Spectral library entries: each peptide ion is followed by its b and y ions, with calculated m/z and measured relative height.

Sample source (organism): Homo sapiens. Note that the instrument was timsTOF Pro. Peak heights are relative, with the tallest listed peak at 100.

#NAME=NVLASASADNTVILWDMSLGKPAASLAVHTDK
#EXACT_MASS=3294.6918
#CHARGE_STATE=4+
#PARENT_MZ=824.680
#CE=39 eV
|| Ion m/z || I || assignment ||
|| 327.203 || 100 || b3 ||
|| 363.187 || 59 || y3 ||
|| 500.246 || 71 || y4 ||
|| 556.309 || 47 || b6 ||
|| 599.315 || 51 || y5 ||
|| 747.917 || 7 || y15^2 ||
|| 783.436 || 82 || y7 ||
|| 829.405 || 34 || b9 ||
|| 941.505 || 52 || y9 ||
|| 963.991 || 32 || y18^2 ||
|| 1020.533 || 47 || y19^2 ||
|| 1044.496 || 27 || b11 ||
|| 1077.075 || 72 || y20^2 ||
|| 1109.595 || 18 || y11 ||
|| 1126.609 || 56 || y21^2 ||

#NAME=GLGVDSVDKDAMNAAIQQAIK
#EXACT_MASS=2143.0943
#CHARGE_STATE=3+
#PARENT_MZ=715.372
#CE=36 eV
|| Ion m/z || I || assignment ||
|| 350.721 || 36 || y6^2 ||
|| 442.230 || 33 || b5 ||
|| 493.743 || 23 || b10^2 ||
|| 587.351 || 45 || y5 ||
|| 628.330 || 22 || b7 ||
|| 700.435 || 45 || y6 ||
|| 758.893 || 26 || y14^2 ||
|| 771.472 || 45 || y7 ||
|| 779.383 || 19 || b16^2 ||
|| 851.943 || 11 || y16^2 ||
|| 909.457 || 100 || y17^2 ||
|| 956.552 || 27 || y9 ||
|| 958.991 || 31 || y18^2 ||
|| 986.479 || 26 || b10 ||
|| 987.502 || 34 || y19^2 ||
|| 1057.516 || 17 || b11 ||
|| 1188.557 || 25 || b12 ||
|| 1273.657 || 31 || y12 ||

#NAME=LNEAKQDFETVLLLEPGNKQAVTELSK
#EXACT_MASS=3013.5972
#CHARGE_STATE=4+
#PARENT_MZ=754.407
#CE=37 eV
|| Ion m/z || I || assignment ||
|| 357.177 || 73 || b3 ||
|| 538.256 || 82 || b9^2 ||
|| 556.309 || 36 || b5 ||
|| 577.319 || 63 || y5 ||
|| 588.780 || 56 || b10^2 ||
|| 636.351 || 100 || y12^2 ||
|| 638.314 || 39 || b11^2 ||
|| 694.856 || 75 || b12^2 ||
|| 700.873 || 47 || y13^2 ||
|| 747.425 || 22 || y7 ||
|| 757.415 || 40 || y14^2 ||
|| 799.394 || 51 || b7 ||
|| 813.957 || 60 || y15^2 ||
|| 870.499 || 35 || y16^2 ||
|| 920.033 || 58 || y17^2 ||
|| 970.557 || 60 || y18^2 ||
|| 1003.578 || 28 || y9 ||
|| 1075.505 || 14 || b9 ||
|| 1176.553 || 24 || b10 ||
|| 1271.695 || 26 || y12 ||
|| 1388.706 || 48 || b12 ||
|| 1513.822 || 30 || y14 ||